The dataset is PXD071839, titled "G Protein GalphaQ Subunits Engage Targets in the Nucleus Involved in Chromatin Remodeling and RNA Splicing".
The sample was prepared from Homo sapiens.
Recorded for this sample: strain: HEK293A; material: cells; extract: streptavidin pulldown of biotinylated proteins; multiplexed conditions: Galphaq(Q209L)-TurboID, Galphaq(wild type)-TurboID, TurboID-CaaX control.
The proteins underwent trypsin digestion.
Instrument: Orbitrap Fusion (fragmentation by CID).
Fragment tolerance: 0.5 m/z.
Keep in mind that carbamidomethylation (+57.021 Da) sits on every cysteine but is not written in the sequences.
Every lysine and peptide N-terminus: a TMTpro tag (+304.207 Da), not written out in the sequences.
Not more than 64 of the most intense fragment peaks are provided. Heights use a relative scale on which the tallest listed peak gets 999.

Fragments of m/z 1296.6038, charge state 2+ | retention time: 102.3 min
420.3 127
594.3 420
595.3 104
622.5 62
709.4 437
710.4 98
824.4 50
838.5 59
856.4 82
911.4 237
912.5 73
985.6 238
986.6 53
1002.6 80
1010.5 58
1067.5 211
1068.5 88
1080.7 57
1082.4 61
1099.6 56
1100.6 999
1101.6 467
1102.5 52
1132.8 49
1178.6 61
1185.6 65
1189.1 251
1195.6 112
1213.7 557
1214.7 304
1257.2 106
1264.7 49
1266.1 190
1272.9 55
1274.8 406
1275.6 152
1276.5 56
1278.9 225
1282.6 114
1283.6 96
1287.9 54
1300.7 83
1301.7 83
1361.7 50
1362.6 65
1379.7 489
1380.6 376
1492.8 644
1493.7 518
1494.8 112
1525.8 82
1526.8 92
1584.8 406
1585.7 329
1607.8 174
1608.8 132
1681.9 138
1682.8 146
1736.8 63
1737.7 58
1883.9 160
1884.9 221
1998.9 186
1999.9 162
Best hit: DTTSFEDISPQGVSDDSSTGSR, very strong
Elemental formula: C99[13C]7H167N27[15N]2O46; Monoisotopic mass: 2591.1796 Da; Precursor mass error: +5.2 ppm; Intensity explained: 75%; Bonds covered: 11 of 21; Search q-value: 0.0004; Protein match: Girdin (CCDC88A, Q3V6T2); Protein positions: 1558-1579; Protein's organism: Homo sapiens; Stretches of unproven order: D1-T3, S4-F5, P10-Q11, S17-R22
Identified fragments: 594.3 y6, 824.4 y8, 911.4 y9, 1010.5 y10, 1067.5 y11, 1379.7 y14, 1492.8 y15, 1607.8 y16, 1736.8 y17, 622.5 b3, 856.4 b5, 985.6 b6, 1100.6 b7, 1213.7 b8, 1300.7 b9, 1525.8 b11, 1681.9 b13, 1998.9 b16, 1178.6 y12-NH3, 1361.7 y14-H2O, 1362.6 y14-NH3, 838.5 b5-H2O, 1082.4 b7-H2O, 1282.6 b9-H2O, 1185.6 a8, 420.3 y4 or b1, 709.4 y7 or b4, 1195.6 b8-H2O or y12, 1883.9 y18 or b15, 1287.9 precursor-H2O(2+), 595.3 y6 isotope, 912.5 y9 isotope, 986.6 b6 isotope, 1068.5 y11 isotope, 1101.6 b7 isotope, 1214.7 b8 isotope, 1283.6 b9-H2O isotope, 1301.7 b9 isotope, 1380.6 y14 isotope, 1493.7 y15 isotope, 1526.8 b11 isotope, 1608.8 y16 isotope, 1682.8 b13 isotope, 1737.7 y17 isotope, 1999.9 b16 isotope